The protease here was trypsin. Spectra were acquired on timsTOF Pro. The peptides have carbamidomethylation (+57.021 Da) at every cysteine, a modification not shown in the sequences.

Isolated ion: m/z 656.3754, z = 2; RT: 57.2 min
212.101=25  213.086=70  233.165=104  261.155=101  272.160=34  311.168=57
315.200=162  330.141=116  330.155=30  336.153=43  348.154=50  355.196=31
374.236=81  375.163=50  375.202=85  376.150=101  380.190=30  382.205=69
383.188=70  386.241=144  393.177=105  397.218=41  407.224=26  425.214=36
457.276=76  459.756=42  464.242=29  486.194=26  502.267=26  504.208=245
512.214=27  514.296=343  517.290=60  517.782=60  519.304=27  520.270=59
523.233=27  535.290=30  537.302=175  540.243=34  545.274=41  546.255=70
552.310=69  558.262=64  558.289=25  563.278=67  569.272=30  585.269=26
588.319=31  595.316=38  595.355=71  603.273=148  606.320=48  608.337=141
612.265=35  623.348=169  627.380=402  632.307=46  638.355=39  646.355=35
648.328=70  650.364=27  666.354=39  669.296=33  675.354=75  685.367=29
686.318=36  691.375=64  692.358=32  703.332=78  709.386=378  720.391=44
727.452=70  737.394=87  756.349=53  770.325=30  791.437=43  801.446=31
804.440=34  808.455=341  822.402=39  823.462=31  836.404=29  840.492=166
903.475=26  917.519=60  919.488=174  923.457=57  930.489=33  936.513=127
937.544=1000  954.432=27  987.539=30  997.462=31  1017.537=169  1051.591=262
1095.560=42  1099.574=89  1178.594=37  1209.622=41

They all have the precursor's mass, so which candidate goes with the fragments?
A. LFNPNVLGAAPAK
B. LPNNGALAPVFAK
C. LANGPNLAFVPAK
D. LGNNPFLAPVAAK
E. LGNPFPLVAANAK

A
Count of matched b and y ions: 11 for A, 0 for B, 1 for C, 2 for D and 2 for E.

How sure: 99%
Peak annotations:
y10+	937.54
y7+	627.38
y6+	514.30
y11+	1051.59
y9+	840.49
y3+	315.20
y4+	386.24
a2+	233.17
b2+	261.16
b3+	375.20
y5+	457.28
internal-PNVLGA	552.31
y11-NH3++	517.78
internal-PNV	311.17
internal-NPNV	425.21
y9-NH3+	823.46
b5-NH3+	569.27
b6+	685.37